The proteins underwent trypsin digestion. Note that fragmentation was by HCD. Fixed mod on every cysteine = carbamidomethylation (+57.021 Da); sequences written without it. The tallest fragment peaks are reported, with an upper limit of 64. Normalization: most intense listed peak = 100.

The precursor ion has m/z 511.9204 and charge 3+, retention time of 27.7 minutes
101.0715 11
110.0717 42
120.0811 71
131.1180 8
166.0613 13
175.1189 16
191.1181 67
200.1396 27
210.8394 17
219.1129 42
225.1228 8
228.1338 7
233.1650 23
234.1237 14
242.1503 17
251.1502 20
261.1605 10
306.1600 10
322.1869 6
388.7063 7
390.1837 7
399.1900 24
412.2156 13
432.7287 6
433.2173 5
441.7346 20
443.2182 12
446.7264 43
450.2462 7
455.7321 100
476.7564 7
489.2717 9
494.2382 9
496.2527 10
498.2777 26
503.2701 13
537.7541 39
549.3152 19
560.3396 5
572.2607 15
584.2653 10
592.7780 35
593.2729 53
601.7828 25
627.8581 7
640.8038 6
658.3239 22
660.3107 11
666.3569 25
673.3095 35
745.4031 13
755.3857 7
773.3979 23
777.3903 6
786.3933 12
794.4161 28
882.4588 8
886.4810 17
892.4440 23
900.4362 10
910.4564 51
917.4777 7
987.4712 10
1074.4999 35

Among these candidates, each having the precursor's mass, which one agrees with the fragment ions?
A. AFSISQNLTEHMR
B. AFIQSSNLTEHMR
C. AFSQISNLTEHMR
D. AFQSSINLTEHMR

Selected: B, AFIQSSNLTEHMR.

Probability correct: 0.99
What each peak is:
Q immonium: 101.0715
H immonium: 110.0717
F immonium: 120.0811
y1: 175.1189
a2: 191.1181
internal-NL-CO: 200.1396
b2: 219.1129
internal-NL: 228.1338
internal-FI-CO: 233.1650
internal-IQ: 242.1503
internal-FI: 261.1605
y2: 306.1600
y3: 443.2182
y8 2+: 494.2382
y9 2+: 537.7541
y4: 572.2607
y10-H2O 2+: 592.7780
y10-NH3 2+: 593.2729
y10 2+: 601.7828
y11 2+: 658.3239
y5: 673.3095
y6: 786.3933
y7: 900.4362
y8: 987.4712
y9: 1074.4999